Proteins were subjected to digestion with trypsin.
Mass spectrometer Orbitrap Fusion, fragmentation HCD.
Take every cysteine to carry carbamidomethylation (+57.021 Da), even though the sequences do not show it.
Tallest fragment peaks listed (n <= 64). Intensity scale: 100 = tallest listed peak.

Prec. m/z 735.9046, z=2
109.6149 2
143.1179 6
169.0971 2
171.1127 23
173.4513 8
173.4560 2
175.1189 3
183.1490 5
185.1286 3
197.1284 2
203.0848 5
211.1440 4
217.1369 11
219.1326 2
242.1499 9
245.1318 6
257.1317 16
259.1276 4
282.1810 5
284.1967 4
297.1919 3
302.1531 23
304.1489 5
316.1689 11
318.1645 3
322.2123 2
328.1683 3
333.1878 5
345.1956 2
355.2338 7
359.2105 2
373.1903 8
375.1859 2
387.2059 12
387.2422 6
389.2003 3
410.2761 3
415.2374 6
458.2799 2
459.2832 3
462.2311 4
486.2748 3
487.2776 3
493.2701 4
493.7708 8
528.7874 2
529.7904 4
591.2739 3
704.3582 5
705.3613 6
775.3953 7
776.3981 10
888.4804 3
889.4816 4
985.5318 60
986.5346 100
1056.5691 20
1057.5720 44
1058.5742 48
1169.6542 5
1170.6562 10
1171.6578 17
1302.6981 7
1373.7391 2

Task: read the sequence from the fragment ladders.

The precursor appears at m/z 735.9046 with charge 2+; its neutral mass is 1469.795 Da.

With water plus a proton (19.018) as the starting point, the y ladder from the C-terminus reads:
y1 175.1189: +156.1011 = R
y3 333.1878: +158.0689 = perhaps A + S, or G + T (order unknown)
y4 462.2311: +129.0433 = E
y5 591.2739: +129.0428 = E
y6 704.3582: +113.0843 = L/I
y7 775.3953: +71.0371 = A
y8 888.4804: +113.0851 = L/I
y9 985.5318: +97.0514 = P
y10 1056.5691: +71.0373 = A
y11 1169.6542: +113.0851 = L/I
The last y ion falls 301.15 short of MH+, which corresponds to a gap, not read here

b ions: N-terminus first, starting mass one proton (1.007):
b2 171.1127: +170.1054 = perhaps A + V, or G + L/I (order unknown)
b3 302.1531: +131.0404 = M
b4 415.2374: +113.0843 = L/I
b5 486.2748: +71.0374 = A

Sequence with mass gaps: [gap 170.1054]MLAPLALEE[gap 158.0689]R. L = Leu or Ile.

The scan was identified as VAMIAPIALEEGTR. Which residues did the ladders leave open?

170.1054 Da is VA, whose residues add up to 170.106.
158.0689 Da is GT, whose residues add up to 158.069.
The whole peptide comes to 1469.791 Da, against 1469.795 measured.

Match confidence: 99%
Fragment annotation: 143.12 is a2, 171.11 is b2, 175.12 is y1, 282.18 is int(IAP), 302.15 is b3, 316.17 is int(AMI), 333.19 is y3, 387.21 is int(AMIA), 387.24 is a4, 415.24 is b4, 458.28 is a5, 462.23 is y4, 486.27 is b5, 493.27 is y9++, 528.79 is y10++, 591.27 is y5, 704.36 is y6, 775.40 is y7, 888.48 is y8, 985.53 is y9, 1056.57 is y10, 1169.65 is y11